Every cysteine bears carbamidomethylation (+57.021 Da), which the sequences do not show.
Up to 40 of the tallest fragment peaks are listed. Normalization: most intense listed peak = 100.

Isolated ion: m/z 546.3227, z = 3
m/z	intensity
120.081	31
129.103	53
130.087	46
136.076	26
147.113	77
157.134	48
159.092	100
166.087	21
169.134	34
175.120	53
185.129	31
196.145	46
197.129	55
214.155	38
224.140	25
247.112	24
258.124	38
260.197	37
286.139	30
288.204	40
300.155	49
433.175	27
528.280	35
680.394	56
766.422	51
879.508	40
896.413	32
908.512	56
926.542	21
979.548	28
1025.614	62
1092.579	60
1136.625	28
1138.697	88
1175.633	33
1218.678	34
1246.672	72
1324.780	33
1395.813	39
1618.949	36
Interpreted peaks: 129.103 is y1-H2O, 130.087 is y1-NH3, 147.113 is y1, 157.134 is int LA-CO, 159.092 is immonium W, 185.129 is int LA, 214.155 is a2, 224.140 is b2-H2O, 258.124 is int AW, 260.197 is y2, 926.542 is y8, 1025.614 is y9, 1138.697 is y10, 1175.633 is b10-H2O, 1246.672 is b11-H2O, 1324.780 is y11, 1395.813 is y12
Potential peptides:
- QLAWLVDRPNALIK - 99%
Monoisotopic mass: 1635.9461 Da
Explained intensity: 49%
Backbone bonds with an ion: 7 of 13
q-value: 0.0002
Protein's organism: Streptomyces rimosus
Measured neutral mass: 1635.946 Da
Order taken from the database: Q1-L2, D7-L12

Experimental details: The sample originates from Streptomyces rimosus subsp. rimosus. Sample details: material: cells. The proteins were cleaved with trypsin. Spectra were acquired on Q Exactive HF. Note that fragments of known charge are reported as if singly charged.